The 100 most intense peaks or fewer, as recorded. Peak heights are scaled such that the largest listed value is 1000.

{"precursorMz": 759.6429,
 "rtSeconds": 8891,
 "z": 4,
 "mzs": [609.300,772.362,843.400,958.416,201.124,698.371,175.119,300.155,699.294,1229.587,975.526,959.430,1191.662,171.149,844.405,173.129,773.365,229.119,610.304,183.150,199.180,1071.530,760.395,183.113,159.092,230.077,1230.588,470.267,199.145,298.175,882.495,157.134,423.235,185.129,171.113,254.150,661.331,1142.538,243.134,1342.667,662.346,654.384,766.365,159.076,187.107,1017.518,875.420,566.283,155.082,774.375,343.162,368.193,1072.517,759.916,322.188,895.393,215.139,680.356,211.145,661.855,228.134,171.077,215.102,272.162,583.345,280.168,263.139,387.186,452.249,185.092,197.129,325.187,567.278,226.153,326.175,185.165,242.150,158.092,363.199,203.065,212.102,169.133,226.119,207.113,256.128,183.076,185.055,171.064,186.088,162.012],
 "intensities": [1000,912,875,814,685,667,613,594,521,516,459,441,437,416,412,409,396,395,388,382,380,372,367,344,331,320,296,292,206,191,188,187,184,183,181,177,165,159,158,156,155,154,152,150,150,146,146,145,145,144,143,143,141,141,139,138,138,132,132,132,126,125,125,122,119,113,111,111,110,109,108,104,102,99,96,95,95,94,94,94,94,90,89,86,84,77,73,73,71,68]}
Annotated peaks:
  175.12 y1+
  322.19 y2+
  423.24 y3+
  609.30 y5+
  772.36 y6+
  843.40 y7+
  1142.54 y10+
  1229.59 y11+
  1342.67 y12+
  229.12 b2+
  326.18 b3+
  698.37 b7+
  882.50 b9+
  158.09 y1-NH3+
  680.36 b7-H2O+
  201.12 a2+
  298.18 a3+
  155.08 PG internal
  157.13 AI-CO internal
  159.08 SA internal
  183.15 PL-CO internal
  185.13 AI internal
  211.15 PL internal
  226.12 APG internal
  254.15 PGV internal
  272.16 LSA internal
  300.16 ALD internal
  325.19 APGV internal
  368.19 PGVN internal
  387.19 SALD internal
  583.35 PLSTAI internal
  610.30 y5+ isotope
  773.37 y6+ isotope
  774.38 y6+ 2nd isotope
  844.41 y7+ isotope
  1230.59 y11+ isotope
Best match: IDPLSTAIAPGVNTDDLLSALDAYGETFR - 0.90
Modified residues: none
Error: +9.5 ppm
Share of listed intensity explained: 51%
Cleavages seen: 13 of 28
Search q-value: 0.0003
Precursor neutral mass: 3034.542 Da
Order not fixed by the main ion series: I1-D2, L4-A7, I8-A9, P10-L17, A20-D22, G25-E26

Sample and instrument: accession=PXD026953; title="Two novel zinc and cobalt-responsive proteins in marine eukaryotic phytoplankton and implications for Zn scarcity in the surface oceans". Sample conditions: organism: Thalassiosira pseudonana; strain: CCMP1335; material: whole cells; treatment: cobalt added (no zinc); time: log phase; medium: EDTA-buffered trace metal seawater medium. Digestion: trypsin. Data acquired on Q Exactive.